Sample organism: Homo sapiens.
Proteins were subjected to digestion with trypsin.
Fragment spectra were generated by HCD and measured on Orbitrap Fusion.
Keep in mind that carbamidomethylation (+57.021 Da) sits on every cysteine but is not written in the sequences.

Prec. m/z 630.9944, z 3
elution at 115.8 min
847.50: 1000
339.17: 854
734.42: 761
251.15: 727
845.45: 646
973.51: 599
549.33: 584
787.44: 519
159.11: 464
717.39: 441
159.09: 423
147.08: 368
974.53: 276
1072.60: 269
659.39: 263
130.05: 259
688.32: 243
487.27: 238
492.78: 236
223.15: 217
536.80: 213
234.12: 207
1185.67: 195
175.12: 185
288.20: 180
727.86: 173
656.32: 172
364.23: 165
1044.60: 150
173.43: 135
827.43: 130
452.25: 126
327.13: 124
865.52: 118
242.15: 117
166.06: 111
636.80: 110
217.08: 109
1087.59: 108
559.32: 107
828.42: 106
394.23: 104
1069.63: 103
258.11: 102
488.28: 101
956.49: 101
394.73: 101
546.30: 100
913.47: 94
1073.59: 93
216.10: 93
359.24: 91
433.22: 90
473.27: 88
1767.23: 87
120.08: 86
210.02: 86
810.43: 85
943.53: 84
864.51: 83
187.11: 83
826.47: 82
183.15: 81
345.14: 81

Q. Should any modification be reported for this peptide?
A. Reportable modification: yes; a heavy SILAC label on R1.

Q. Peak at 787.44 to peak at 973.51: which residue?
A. A gap of 186.07 fits tryptophan (W), residue mass 186.08.

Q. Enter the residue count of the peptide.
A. Its length is 15 residues.

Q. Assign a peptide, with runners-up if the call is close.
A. R(+10)HEILQWVLQTDSQQ
Certainty: almost certain

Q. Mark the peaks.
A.
130.05  y1-NH3
147.08  y1
159.09  imm. W
258.11  y2-NH3
345.14  y3-NH3
394.23  b6(2+)
433.22  b3
487.27  b7(2+)
536.80  b8(2+)
546.30  b4
659.39  b5
787.44  b6
956.49  b7-NH3
973.51  b7
1044.60  a8
1072.60  b8
1185.67  b9

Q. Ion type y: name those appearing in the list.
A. y1.

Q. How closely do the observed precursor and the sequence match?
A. Calculated m/z 630.9947 implies an error of -0.5 ppm.

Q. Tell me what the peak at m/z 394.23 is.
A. m/z 394.23 is identified as b6(2+), representing the first 6 residues (RHEILQ), charge 2+.

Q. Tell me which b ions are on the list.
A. b3, b4, b5, b6, b7, b8 and b9.